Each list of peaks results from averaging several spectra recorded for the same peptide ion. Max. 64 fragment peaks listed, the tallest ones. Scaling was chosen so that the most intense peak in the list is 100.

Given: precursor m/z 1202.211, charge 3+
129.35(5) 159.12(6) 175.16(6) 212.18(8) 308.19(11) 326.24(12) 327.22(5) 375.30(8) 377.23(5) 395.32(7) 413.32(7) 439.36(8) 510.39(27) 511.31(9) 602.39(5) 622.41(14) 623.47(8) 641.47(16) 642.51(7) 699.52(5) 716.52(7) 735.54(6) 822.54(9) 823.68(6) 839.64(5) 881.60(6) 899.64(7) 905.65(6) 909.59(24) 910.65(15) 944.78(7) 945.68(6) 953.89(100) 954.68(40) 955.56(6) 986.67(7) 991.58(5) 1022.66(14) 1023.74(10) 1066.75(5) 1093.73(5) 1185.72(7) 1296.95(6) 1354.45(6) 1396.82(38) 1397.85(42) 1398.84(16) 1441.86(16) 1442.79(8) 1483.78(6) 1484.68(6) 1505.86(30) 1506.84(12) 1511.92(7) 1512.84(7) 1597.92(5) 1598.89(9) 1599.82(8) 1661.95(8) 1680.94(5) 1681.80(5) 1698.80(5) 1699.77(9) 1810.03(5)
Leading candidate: TSHIYNC(cam)DTFDENTPPLSDPN(deam)YISSLGAATFR, 98%
Mods: carbamidomethylation on C7 and deamidation on N21
Intensity explained: 51%
Order taken from the database: T1-H3, C7-D8, T9-T14, P16-L17, P20-N21, G27-A29, T30-F31
Ion assignments:
| m/z | ion |
|---|---|
| 953.89 | y18^2 |
| 1397.85 | y13 |
| 909.59 | y9 |
| 1398.84 | y13 13C |
| 910.65 | y9 13C |
| 1022.66 | y10 |
| 622.41 | y6 |
| 326.24 | b3 |
| 308.19 | b3-18 |
| 1023.74 | y10 13C |
| 822.54 | y8 |
| 1699.77 | y30-18^2 |
| 1599.82 | y15 |
| 212.18 | y3^2 |
| 439.36 | b4 |
| 1512.84 | y14 |
| 716.52 | b6 |
| 1511.92 | b27-18^2 |
| 1185.72 | y11 |
| 175.16 | y1 |
| 905.65 | y17^2 |
| 735.54 | y7 |
| 823.68 | y8 13C |
| 1681.80 | b14-17 |
| 1810.03 | y17 |
| 602.39 | b5 |
| 1698.80 | b14 |
| 991.58 | b8 |

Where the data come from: Source species: Zea mays. Fragmentation method: HCD. The fragment scans are low resolution (about ±0.5 m/z).